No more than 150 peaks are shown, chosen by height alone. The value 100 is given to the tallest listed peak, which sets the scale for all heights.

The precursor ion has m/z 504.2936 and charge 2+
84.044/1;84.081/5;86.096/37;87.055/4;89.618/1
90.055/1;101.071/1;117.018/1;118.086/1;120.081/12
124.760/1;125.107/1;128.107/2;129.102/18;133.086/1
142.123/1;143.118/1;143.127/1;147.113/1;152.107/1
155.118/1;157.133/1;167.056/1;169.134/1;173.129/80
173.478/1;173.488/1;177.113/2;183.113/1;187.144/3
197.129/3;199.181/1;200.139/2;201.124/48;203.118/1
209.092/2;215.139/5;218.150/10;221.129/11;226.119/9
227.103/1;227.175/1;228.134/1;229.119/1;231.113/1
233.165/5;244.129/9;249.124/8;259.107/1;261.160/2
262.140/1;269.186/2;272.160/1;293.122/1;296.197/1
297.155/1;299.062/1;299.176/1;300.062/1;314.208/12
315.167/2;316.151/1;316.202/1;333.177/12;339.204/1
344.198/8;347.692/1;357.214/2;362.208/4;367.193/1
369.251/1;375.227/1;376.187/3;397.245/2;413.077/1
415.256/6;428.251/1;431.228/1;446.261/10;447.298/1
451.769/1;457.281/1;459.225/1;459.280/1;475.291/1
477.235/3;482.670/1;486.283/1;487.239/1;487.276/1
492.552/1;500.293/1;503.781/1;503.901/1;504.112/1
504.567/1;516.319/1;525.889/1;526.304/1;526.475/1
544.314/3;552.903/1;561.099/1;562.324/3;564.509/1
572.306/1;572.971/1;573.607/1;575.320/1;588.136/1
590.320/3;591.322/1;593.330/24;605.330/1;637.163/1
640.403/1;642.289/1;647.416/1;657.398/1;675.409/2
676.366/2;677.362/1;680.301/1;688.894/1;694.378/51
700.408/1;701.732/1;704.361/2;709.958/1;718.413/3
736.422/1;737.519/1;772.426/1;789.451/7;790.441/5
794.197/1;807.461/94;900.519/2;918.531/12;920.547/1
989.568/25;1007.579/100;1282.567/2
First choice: SLLTFIDKA
Chance of being right: 99%
Modified residues: none; Molecular formula: C47H78N10O14; Calculated monoisotopic mass: 1006.5699 Da; Share of listed intensity explained: 84%; Bond coverage: 8 of 8; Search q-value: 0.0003; Protein match: DNA-dependent protein kinase catalytic subunit (PRKDC, P78527); Species: Homo sapiens; Precursor neutral mass: 1006.573 Da; Order not fixed by the main ion series: none
What each peak is: 84.081 -> Imm-K-NH3; 86.096 -> Imm-L/I; 90.055 -> y1; 120.081 -> Imm-F; 173.129 -> a2; 183.113 -> b2-H2O; 187.144 -> internal-LT-CO; 197.129 -> internal-LT-H2O; 199.181 -> internal-LL-CO; 200.139 -> y2-H2O; 201.124 -> b2; 215.139 -> internal-LT; 218.150 -> y2; 221.129 -> internal-TF-CO; 227.175 -> internal-LL; 229.119 -> internal-ID; 231.113 -> internal-TF-H2O; 233.165 -> internal-FI-CO; 244.129 -> internal-DK; 249.124 -> internal-TF; 261.160 -> internal-FI; 296.197 -> b3-H2O; 314.208 -> b3; 315.167 -> y3-H2O; 316.151 -> y3-NH3; 333.177 -> y3; 344.198 -> internal-LTF-H2O; 347.692 -> y6++; 357.214 -> internal-IDK; 362.208 -> internal-LTF; 376.187 -> internal-FID; 397.245 -> b4-H2O; 415.256 -> b4; 428.251 -> y4-H2O; 446.261 -> y4; 451.769 -> y8-H2O++; 475.291 -> internal-LLTF; 477.235 -> internal-TFID; 544.314 -> b5-H2O; 562.324 -> b5; 575.320 -> y5-H2O; 593.330 -> y5; 647.416 -> a6; 657.398 -> b6-H2O; 675.409 -> b6; 676.366 -> y6-H2O; 694.378 -> y6; 772.426 -> b7-H2O; 789.451 -> y7-H2O; 790.441 -> b7; 807.461 -> y7; 900.519 -> b8-H2O; 918.531 -> b8; 920.547 -> y8; 1007.579 -> precursor

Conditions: The sample analysed here came from Homo sapiens. Conditions of this sample: run type: fraction series; strain: SK-N-MC expressing HLA-A*02:01; material: cells; health: Ewing sarcoma; treatment: untreated; extract: HLA class I peptides (bb7.2 immunoprecipitation); fraction: 6. Digestion protocol: none (no protease). Which instrument? Orbitrap Fusion.